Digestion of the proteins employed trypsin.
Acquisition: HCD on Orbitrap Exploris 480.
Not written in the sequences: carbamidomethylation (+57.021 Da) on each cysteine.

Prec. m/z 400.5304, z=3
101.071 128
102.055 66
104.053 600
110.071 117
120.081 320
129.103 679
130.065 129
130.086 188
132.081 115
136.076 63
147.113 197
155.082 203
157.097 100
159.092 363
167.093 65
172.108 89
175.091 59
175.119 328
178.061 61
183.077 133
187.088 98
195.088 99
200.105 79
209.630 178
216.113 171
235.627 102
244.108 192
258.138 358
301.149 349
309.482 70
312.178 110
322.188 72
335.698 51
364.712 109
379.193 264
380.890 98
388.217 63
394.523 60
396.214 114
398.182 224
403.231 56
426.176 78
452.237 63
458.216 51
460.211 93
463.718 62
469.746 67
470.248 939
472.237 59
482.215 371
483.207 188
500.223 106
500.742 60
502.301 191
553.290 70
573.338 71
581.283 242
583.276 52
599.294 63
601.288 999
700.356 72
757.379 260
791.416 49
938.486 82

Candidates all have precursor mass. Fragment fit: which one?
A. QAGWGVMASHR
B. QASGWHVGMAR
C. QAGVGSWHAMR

Selected: A, QAGWGVMASHR. Count of matched b and y ions: 14 for A, 3 for B and 4 for C.

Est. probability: 99%
Peak annotations: a1 101.071, imm(M) 104.053, imm(H) 110.071, int. GV-28 129.103, int. GV 157.097, imm(W) 159.092, a2 172.108, y1 175.119, b2-17 183.077, b2 200.105, int. GW-28 216.113, y4^2+ 235.627, int. GW 244.108, y5^2+ 301.149, y2 312.178, y7^2+ 379.193, p-18^3+ 394.523, b4-17 426.176, y4-18 452.237, y8-17^2+ 463.718, y4 470.248, y8^2+ 472.237, b5-18 482.215, b5 500.223, y9^2+ 500.742, b6-18 581.283, y5-18 583.276, b6 599.294, y5 601.288, y6 700.356, y7 757.379